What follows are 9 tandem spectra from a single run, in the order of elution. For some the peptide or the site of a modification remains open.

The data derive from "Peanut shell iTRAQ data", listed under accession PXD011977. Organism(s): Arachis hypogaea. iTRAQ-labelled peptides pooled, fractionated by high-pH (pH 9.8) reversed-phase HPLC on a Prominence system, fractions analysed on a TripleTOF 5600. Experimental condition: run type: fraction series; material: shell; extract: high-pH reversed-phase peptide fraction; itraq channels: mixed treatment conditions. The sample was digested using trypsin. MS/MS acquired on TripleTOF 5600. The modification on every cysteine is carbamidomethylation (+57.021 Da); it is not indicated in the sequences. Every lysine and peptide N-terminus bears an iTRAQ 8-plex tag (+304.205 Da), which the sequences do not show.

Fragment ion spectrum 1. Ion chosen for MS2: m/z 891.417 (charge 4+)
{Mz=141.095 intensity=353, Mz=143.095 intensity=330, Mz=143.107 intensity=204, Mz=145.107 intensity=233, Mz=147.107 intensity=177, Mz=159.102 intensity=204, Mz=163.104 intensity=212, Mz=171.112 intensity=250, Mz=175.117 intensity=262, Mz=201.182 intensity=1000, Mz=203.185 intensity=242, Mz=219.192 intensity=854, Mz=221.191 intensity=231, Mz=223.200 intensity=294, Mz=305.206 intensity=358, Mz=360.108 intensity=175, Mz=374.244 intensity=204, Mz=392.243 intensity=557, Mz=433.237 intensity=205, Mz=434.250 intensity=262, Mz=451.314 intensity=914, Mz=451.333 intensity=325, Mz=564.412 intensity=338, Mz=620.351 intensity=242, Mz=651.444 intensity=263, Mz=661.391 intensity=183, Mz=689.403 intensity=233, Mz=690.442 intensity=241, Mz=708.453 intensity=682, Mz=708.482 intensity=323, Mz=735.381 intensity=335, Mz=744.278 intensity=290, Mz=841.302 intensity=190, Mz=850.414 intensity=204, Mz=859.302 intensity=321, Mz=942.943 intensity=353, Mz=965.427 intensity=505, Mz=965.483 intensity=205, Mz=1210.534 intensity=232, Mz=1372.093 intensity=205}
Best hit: SIDDDDEDNEKPTNGEEDDLGSLK [strong, 90%]
Theoretical neutral mass: 3561.7210 Da | Matched intensity: 35% | From protein: Formamidopyrimidine-DNA glycosylase catalytic domain-containing protein (Ahy_A07g037403, A0A445CIM6)
Annotated peaks: 451.314 [y1], 708.453 [y4], 392.243 [b1], 965.427 [b6], 942.943 [b11++], 564.412 [y2], 735.381 [b4], 651.444 [y3], 620.351 [b3], 690.442 [y4-H2O], 850.414 [b5]

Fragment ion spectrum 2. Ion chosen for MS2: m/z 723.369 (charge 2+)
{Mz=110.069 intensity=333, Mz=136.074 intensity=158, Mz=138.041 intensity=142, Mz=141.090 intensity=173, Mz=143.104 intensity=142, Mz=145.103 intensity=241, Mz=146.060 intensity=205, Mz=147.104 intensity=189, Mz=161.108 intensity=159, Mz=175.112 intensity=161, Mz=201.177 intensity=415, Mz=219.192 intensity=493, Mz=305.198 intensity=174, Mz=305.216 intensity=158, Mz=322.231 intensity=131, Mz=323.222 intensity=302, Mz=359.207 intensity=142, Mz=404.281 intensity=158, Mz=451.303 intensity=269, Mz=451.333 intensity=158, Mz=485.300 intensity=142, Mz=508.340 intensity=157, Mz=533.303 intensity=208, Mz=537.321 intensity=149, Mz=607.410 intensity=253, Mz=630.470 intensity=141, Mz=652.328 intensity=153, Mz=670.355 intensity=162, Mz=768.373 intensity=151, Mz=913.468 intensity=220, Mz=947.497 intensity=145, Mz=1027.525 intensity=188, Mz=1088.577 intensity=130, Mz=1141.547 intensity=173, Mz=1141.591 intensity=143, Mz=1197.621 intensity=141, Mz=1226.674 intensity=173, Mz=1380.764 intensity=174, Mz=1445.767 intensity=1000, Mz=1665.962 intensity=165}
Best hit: NNPFYFPSR [strong, 90%]
Theoretical neutral mass: 1444.7406 Da | Matched intensity: 9%
Annotated peaks: 913.468 [y7], 533.303 [b2], 136.074 [Y immonium], 359.207 [y3]

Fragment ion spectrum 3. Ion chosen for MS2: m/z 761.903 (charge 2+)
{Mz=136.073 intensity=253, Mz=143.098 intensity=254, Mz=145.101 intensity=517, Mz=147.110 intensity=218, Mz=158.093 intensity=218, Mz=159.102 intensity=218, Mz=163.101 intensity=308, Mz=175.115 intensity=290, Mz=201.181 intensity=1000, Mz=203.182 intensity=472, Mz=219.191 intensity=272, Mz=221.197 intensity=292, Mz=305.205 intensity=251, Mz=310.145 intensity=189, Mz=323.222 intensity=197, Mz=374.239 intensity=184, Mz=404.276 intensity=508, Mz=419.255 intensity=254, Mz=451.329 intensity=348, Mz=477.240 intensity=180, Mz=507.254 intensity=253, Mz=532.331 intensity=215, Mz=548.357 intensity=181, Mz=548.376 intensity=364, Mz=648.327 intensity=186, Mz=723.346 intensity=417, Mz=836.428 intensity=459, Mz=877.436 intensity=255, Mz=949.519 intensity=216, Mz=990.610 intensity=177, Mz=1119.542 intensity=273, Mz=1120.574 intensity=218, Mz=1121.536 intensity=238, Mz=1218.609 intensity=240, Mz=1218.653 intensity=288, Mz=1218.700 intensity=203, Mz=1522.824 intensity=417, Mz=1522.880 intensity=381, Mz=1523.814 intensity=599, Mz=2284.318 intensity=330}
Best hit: VLETEGLGNMR [weak, 60%]
Annotated peaks: 404.276 [b1], 1522.824 [precursor], 1119.542 [y10], 877.436 [y8], 158.093 [y1-NH3]

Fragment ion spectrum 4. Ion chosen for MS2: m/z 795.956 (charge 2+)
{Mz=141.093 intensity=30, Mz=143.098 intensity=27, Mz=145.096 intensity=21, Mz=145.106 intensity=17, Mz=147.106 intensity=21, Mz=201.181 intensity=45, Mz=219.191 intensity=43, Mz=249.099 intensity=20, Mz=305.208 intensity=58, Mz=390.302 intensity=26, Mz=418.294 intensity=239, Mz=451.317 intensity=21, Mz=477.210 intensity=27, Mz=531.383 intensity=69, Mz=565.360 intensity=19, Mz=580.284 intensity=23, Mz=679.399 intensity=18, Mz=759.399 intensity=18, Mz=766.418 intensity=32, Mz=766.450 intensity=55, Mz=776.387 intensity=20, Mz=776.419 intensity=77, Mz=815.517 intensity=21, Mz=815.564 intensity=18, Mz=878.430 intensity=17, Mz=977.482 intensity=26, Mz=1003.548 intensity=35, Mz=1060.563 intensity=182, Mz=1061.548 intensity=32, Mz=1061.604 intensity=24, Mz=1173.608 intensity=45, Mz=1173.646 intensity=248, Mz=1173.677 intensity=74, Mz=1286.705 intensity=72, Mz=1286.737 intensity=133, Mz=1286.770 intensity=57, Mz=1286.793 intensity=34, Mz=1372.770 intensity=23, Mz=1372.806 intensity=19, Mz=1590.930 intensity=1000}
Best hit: IIGGGLPVGAYGGR [strong, 90%]
Theoretical neutral mass: 1589.9196 Da | Matched intensity: 64%
Annotated peaks: 1590.930 [precursor], 1173.646 [y13], 418.294 [b1], 1060.563 [y12], 776.419 [y8], 531.383 [b2], 1003.548 [y11], 390.302 [a1], 580.284 [y6], 815.517 [b6]

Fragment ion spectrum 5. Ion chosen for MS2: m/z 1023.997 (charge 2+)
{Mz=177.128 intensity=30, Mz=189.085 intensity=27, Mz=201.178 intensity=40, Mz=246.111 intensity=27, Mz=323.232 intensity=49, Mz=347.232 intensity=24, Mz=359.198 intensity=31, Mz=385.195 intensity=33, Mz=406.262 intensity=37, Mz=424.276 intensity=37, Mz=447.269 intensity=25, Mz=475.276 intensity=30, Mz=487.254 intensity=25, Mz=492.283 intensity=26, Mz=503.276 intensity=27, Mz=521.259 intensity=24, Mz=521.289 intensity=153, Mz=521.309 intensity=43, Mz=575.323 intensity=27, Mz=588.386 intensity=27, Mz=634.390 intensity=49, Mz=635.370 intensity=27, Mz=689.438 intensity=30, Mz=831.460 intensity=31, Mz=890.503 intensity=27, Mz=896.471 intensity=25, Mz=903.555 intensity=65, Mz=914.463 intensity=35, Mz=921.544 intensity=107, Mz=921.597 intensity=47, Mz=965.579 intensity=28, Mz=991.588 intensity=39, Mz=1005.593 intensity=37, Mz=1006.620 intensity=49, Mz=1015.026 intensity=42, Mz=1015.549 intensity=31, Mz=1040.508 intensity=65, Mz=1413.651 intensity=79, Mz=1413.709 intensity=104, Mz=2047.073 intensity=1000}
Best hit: TDLPEFGSSTSEFAVR [strong, 90%]
Theoretical neutral mass: 2046.0213 Da | Matched intensity: 15%
Annotated peaks: 521.289 [b2], 1413.651 [y13], 1040.508 [y10], 1015.026 [precursor-H2O++], 406.262 [b1], 503.276 [b2-H2O]

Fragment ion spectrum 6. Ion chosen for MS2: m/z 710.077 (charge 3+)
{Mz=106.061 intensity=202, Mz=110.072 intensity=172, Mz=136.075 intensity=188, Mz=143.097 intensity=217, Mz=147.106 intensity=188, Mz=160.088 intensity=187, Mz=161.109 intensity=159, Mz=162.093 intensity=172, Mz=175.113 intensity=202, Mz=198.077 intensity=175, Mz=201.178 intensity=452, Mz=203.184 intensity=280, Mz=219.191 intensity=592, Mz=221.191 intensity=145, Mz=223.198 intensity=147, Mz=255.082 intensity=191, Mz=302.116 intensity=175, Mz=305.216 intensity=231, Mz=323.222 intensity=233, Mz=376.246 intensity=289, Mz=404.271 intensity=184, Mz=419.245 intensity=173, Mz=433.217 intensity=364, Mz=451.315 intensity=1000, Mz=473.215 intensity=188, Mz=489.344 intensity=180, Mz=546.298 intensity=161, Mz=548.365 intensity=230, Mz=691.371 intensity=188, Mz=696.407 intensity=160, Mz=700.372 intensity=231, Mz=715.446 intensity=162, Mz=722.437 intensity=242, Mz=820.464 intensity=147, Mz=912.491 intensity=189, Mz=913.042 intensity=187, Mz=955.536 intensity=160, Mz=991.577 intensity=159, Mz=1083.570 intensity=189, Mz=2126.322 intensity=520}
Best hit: AISFSSVKPIWER [strong, 90%]
Theoretical neutral mass: 2127.2302 Da | Matched intensity: 13% | From protein: GST C-terminal domain-containing protein (Ahy_B04g070758, A0A444ZJ26)
Annotated peaks: 376.246 [b1], 700.372 [y5], 548.365 [a3], 473.215 [y3-NH3], 913.042 [b11++], 820.464 [y11++]

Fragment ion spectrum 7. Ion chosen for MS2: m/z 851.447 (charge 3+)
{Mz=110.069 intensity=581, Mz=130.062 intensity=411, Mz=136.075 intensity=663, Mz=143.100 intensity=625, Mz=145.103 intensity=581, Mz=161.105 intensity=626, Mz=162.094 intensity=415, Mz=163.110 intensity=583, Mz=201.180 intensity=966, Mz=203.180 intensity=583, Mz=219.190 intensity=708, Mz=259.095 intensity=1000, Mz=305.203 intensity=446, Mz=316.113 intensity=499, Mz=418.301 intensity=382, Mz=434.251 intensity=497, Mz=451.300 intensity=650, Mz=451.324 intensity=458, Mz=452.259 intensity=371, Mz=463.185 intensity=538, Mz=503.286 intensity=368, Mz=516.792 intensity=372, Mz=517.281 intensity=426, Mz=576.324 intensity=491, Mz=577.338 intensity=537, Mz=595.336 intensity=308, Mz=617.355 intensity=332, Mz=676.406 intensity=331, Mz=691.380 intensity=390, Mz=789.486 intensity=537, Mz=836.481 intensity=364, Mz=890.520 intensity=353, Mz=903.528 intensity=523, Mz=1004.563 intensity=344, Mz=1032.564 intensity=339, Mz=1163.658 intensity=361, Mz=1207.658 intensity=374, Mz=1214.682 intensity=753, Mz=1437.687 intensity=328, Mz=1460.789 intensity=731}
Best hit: RIEAEELSLDSSEIVITSTR [strong, 90%]
Theoretical neutral mass: 2551.3648 Da | Matched intensity: 24%
Annotated peaks: 1214.682 [b8-H2O], 1460.789 [b10], 577.338 [y5], 789.486 [y7], 903.528 [b5], 516.792 [b6++], 452.259 [b5++], 503.286 [y9++], 1032.564 [b6], 676.406 [y6]

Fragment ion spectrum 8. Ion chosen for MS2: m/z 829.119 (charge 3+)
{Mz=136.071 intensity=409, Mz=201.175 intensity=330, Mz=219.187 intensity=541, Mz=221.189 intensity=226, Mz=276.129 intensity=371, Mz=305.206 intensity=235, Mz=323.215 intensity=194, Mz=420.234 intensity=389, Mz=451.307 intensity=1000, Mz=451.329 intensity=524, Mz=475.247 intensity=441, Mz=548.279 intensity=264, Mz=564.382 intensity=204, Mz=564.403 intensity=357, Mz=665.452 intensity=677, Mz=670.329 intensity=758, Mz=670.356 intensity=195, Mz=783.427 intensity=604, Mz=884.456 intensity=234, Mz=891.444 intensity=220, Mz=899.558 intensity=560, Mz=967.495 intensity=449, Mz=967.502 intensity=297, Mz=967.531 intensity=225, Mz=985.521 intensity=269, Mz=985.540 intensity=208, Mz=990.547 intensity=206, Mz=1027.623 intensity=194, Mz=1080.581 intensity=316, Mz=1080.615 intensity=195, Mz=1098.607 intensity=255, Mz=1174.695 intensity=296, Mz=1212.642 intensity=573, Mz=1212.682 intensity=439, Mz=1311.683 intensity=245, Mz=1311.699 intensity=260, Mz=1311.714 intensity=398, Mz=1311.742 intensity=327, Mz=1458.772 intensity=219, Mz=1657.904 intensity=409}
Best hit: DSYITTLNVFQAYTLK [very strong, 99%]
Theoretical neutral mass: 2484.3726 Da | Matched intensity: 47%
Annotated peaks: 670.329 [b3], 665.452 [y3], 783.427 [b4], 1212.642 [b8], 899.558 [y5], 1657.904 [b12], 1311.714 [b9], 420.234 [b1], 564.403 [y2], 1080.581 [b7-H2O], 967.502 [b6-H2O], 1174.695 [y7], 985.521 [b6], 1098.607 [b7], 884.456 [b5], 1458.772 [b10], 1027.623 [y6]

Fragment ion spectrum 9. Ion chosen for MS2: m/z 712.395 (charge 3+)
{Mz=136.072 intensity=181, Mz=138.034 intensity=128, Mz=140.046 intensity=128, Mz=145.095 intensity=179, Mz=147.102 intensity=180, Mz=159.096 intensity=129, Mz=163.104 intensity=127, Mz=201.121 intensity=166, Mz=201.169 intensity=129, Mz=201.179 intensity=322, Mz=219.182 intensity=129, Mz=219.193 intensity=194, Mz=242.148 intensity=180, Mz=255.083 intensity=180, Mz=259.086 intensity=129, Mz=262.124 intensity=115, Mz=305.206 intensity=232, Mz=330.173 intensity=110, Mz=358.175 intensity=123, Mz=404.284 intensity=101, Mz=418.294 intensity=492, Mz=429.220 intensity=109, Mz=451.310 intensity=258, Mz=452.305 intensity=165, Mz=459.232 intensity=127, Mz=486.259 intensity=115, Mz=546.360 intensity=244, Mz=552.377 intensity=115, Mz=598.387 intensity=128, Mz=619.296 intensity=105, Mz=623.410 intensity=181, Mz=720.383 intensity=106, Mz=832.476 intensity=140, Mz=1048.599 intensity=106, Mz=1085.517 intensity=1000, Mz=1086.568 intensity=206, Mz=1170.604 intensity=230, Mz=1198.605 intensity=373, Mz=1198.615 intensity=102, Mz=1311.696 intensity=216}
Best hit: LADDLTNLLYTFK [strong, 90%]
Theoretical neutral mass: 2134.2135 Da | Matched intensity: 13%
Annotated peaks: 418.294 [b1], 451.310 [y1], 832.476 [b5], 598.387 [y2]